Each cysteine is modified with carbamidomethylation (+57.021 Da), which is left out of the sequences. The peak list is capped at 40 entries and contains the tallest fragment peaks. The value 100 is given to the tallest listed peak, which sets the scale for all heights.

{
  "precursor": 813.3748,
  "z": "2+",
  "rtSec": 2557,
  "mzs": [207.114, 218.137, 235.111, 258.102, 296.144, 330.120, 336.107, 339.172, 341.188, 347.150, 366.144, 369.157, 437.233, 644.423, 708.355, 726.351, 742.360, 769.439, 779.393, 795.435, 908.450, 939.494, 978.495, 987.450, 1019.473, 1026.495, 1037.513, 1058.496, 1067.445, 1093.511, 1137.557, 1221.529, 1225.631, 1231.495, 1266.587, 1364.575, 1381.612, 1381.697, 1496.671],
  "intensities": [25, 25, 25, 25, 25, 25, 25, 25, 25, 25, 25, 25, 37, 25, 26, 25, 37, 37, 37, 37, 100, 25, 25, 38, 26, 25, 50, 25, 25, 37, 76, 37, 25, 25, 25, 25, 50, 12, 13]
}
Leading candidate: IMDETQEAIEYQR [almost certain, 99%]
Modifications: none | Formula: C68H108N18O26S | Share of listed intensity explained: 30% | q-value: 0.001 | Order not shown by the fragments: I1-M2, T5-Q6, I9-R13
Fragment matches: 708.36 -> y5 | 779.39 -> y6 | 908.45 -> y7 | 1019.47 -> y8-NH3 | 1137.56 -> y9 | 1266.59 -> y10 | 1364.58 -> y11-NH3 | 1381.61 -> y11

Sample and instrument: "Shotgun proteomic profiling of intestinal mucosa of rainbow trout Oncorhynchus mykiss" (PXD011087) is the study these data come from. Sample species: Oncorhynchus mykiss. Sample conditions: material: posterior intestinal mucosa; treatment: Yersinia ruckeri biotype 2 (A7959-11) bath exposure; time: 3 days post exposure; extract: FASP tryptic digest. The digestion used trypsin. The mass spectrometer was TripleTOF 5600.